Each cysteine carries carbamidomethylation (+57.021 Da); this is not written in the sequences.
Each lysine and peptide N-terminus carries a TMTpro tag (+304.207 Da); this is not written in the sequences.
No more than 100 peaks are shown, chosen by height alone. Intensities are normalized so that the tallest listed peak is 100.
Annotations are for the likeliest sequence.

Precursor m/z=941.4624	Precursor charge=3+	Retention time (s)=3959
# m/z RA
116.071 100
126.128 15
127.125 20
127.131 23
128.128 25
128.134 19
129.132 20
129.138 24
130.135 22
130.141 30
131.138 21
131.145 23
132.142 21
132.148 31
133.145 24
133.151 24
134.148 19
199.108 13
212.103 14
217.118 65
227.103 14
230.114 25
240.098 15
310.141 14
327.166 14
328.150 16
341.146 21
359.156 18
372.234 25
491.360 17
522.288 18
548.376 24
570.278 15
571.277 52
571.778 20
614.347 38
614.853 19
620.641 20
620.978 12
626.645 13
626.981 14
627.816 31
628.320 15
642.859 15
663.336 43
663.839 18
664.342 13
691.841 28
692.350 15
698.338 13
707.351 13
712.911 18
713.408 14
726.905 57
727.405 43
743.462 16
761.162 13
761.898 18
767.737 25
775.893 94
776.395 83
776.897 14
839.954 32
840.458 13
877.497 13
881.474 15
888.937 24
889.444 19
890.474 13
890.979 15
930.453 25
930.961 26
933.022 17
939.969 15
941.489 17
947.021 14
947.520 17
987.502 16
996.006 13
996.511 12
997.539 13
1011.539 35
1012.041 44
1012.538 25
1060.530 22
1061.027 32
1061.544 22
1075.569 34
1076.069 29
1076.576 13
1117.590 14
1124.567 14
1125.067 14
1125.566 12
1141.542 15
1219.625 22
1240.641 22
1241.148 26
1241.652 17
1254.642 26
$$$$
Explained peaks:
ion	m/z
y1 +P	116.071
y2 +T	217.118
b7	1141.542
b7(2+)	571.277
b8 +L	1254.642
b8(2+)	627.816
b9(2+) +A	663.336
b10(2+) +G	691.841
b12(2+) +PA	775.893
b14(2+) +PE	888.937
b16(2+) +TL	996.006
b17(2+) +E	1060.530
b18(2+) +Q	1124.567
y2-18	199.108
y4-18	327.166
b4-98	743.462
b4-98(2+)	372.234
b7-98(2+)	522.288
b9-98(2+)	614.347
b10-98(2+)	642.859
b12-98(2+)	726.905
b14-98(2+)	839.954
b15-98(2+)	890.474
b15-18(2+)	930.453
b16-98(2+)	947.021
b16-17(2+)	987.502
b17-98(2+)	1011.539
b18-98(2+)	1075.569
internal QT-18	212.103
internal PE	227.103
internal QT	230.114
internal PET-18	310.141
internal PET	328.150
internal EQT-18	341.146
internal EQT	359.156
internal PETLE	570.278
internal PETLEQ	698.338
reporter	126.128
reporter	127.125
reporter	127.131
reporter	128.128
reporter	128.134
reporter	129.132
reporter	129.138
reporter	130.135
reporter	130.141
reporter	131.138
reporter	131.145
reporter	132.142
reporter	132.148
reporter	133.145
reporter	133.151
reporter	134.148
b7(2+) isotope	571.778
b9-98(2+) isotope	614.853
b8(2+) isotope	628.320
b9(2+) isotope	663.839
b9(2+) 2nd isotope	664.342
b12-98(2+) isotope	727.405
b12(2+) isotope	776.395
b12(2+) 2nd isotope	776.897
b14-98(2+) isotope	840.458
b14(2+) isotope	889.444
b15-98(2+) isotope	890.979
b15-18(2+) isotope	930.961
b16-98(2+) isotope	947.520
b16(2+) isotope	996.511
b17-98(2+) isotope	1012.041
b17-98(2+) 2nd isotope	1012.538
b17(2+) isotope	1061.027
b18-98(2+) isotope	1076.069
b18-98(2+) 2nd isotope	1076.576
b18(2+) isotope	1125.067
b18(2+) 2nd isotope	1125.566
ID: RRGS[+79.9663]GQDLAGPAPETLEQTEGATP - confident, 99%
Modified residues: phosphorylation on S4
Elemental formula: C108[13C]7H190N33[15N]2O45P
Calculated mass: 2821.3568 Da
Precursor mass error: +3.0 ppm
Backbone bonds with an ion: 11 of 23
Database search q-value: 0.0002
Taxon: Mus musculus
Neutral mass: 2821.365 Da

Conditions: Organism of origin: Mus musculus. The study characterises knock-in mice carrying a human autism-linked Dyrk1a frameshift mutation (I48K) and tests whether early chronic lithium treatment rescues their phenotypes. Whole-brain phospho-proteomes were compared between wild-type and mutant mice, vehicle- or lithium-treated, at postnatal day 21. Only two fraction runs are deposited, so each run likely holds several conditions. Sample conditions: material: whole brain; time: postnatal day 21; extract: phosphopeptide immunoaffinity enrichment. Digestion of the proteins employed trypsin. Instrument used: Orbitrap Fusion. Fragmentation used: HCD.